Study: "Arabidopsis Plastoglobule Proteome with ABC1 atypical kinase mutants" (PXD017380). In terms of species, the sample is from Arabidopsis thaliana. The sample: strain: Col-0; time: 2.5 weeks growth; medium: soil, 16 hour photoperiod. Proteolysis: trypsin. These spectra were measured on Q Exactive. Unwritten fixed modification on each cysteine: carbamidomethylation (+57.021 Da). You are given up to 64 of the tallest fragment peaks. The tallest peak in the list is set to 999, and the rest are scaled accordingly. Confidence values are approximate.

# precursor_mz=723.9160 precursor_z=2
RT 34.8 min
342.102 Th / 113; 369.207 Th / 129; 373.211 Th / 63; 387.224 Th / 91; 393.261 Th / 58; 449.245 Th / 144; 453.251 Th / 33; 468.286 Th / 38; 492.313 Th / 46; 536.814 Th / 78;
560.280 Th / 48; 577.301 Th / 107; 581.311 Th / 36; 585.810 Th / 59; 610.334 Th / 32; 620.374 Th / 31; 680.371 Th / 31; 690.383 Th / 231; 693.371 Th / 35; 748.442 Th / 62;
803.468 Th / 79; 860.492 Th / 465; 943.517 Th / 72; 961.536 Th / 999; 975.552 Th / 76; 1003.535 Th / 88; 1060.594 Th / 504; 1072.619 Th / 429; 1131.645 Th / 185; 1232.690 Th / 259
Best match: LTTAVTGILQSGGTK
Match confidence: 99%
Runners-up: n/a
Elemental formula: C62H111N17O22 | Calculated monoisotopic mass: 1445.8090 Da | Precursor mass error: +5.9 ppm | Bond coverage: 9 of 14 | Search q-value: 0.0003
Assigned peaks:
342.102 Th / 113 n/a; 369.207 Th / 129 n/a; 373.211 Th / 63 int(TTAV); 387.224 Th / 91 b4; 393.261 Th / 58 n/a; 449.245 Th / 144 y5; 453.251 Th / 33 n/a; 468.286 Th / 38 b5-H2O; 492.313 Th / 46 n/a; 536.814 Th / 78 n/a;
560.280 Th / 48 n/a; 577.301 Th / 107 y6; 581.311 Th / 36 n/a; 585.810 Th / 59 n/a; 610.334 Th / 32 n/a; 620.374 Th / 31 n/a; 680.371 Th / 31 n/a; 690.383 Th / 231 y7; 693.371 Th / 35 n/a; 748.442 Th / 62 n/a;
803.468 Th / 79 y8; 860.492 Th / 465 y9; 943.517 Th / 72 y10-H2O; 961.536 Th / 999 y10; 975.552 Th / 76 n/a; 1003.535 Th / 88 n/a; 1060.594 Th / 504 y11; 1072.619 Th / 429 n/a; 1131.645 Th / 185 y12; 1232.690 Th / 259 y13